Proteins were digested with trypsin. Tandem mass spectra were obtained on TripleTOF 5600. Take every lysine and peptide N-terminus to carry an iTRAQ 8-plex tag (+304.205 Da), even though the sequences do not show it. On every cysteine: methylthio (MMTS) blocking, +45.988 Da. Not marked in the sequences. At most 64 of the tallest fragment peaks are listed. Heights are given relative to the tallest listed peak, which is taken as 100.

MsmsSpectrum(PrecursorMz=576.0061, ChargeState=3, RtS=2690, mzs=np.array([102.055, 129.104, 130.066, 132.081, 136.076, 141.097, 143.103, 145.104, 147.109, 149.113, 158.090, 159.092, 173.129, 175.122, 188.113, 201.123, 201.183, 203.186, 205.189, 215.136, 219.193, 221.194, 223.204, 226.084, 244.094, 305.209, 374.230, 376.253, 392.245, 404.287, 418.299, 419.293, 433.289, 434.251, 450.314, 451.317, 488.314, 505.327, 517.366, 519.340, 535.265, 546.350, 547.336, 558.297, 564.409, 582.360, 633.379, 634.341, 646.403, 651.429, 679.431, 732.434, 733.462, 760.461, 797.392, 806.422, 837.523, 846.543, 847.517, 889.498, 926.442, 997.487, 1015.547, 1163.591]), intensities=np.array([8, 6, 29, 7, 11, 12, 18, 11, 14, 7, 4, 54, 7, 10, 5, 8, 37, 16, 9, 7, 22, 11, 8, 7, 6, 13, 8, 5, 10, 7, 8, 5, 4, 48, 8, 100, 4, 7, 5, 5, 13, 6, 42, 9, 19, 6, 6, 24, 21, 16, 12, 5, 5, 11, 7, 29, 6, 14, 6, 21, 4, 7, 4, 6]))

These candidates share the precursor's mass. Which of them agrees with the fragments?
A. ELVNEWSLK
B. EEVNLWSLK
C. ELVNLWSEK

Answer: A, ELVNEWSLK. b and y ions matched: 9 for A, 7 for B and 5 for C.

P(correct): 0.99
Peak identities: 451.317 -> y1+, 564.409 -> y2+, 651.429 -> y3+, 837.523 -> y4+, 434.251 -> b1+, 547.336 -> b2+, 646.403 -> b3+, 760.461 -> b4+, 889.498 -> b5+, 519.340 -> a2+, 102.055 -> E immonium, 159.092 -> W immonium, 305.209 -> tag ion